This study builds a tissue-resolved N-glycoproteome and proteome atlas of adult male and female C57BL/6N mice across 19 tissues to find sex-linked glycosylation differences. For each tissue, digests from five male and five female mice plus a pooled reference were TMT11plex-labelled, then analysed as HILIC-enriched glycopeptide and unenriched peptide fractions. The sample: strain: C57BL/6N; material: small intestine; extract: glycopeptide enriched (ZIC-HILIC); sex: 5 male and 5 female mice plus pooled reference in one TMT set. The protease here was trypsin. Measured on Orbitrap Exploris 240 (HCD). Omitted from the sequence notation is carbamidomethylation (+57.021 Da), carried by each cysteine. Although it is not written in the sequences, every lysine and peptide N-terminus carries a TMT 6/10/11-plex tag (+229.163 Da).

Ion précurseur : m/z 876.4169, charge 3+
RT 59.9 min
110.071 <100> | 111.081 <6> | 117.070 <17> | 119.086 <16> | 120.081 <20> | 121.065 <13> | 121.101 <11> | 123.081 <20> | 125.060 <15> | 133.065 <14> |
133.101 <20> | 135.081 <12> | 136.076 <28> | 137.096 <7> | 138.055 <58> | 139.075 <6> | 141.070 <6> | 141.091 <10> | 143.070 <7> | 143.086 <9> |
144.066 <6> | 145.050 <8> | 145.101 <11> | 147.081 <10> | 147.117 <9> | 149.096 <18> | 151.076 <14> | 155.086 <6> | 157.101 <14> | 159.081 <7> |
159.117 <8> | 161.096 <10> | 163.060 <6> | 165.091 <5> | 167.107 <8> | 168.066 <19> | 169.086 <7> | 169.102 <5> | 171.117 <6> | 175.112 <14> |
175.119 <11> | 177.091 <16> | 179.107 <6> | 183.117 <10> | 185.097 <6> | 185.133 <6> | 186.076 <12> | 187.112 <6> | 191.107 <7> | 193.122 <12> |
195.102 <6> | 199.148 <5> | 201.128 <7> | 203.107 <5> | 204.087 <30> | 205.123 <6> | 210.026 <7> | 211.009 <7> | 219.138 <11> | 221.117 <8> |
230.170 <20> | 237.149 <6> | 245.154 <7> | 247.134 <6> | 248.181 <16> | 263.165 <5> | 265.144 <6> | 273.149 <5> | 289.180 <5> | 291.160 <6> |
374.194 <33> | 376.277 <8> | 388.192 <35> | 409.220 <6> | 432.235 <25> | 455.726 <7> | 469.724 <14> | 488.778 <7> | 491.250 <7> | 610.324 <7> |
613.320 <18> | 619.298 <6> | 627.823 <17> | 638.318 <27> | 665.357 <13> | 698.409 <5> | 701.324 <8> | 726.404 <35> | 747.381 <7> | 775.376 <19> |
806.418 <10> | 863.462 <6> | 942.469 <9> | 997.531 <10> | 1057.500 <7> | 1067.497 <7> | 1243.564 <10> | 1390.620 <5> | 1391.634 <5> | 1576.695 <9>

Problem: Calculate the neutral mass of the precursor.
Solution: 2626.229 Da, from (m/z − 1.00728) × 3.

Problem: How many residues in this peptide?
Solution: Residue count: 19.

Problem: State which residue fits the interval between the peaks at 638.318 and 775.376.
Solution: A difference of 137.058 is observed; it matches histidine (H), residue mass 137.059.

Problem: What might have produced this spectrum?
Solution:
1. TCFHYLGEFGEDQIYEAYR, 0.99

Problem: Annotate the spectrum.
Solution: 175.12 y1, 409.22 y3, 701.32 y5, 942.47 y7, 1057.50 y8, 1243.56 y10, 1390.62 y11, 1576.70 y13, 491.25 b2, 638.32 b3, 775.38 b4, 388.19 b4(2+), 469.72 b5(2+), 619.30 b8(2+), 610.32 a3, 747.38 a4, 110.07 immonium H, 120.08 immonium F, 136.08 immonium Y, 230.17 tag ion, 1391.63 y11 M+1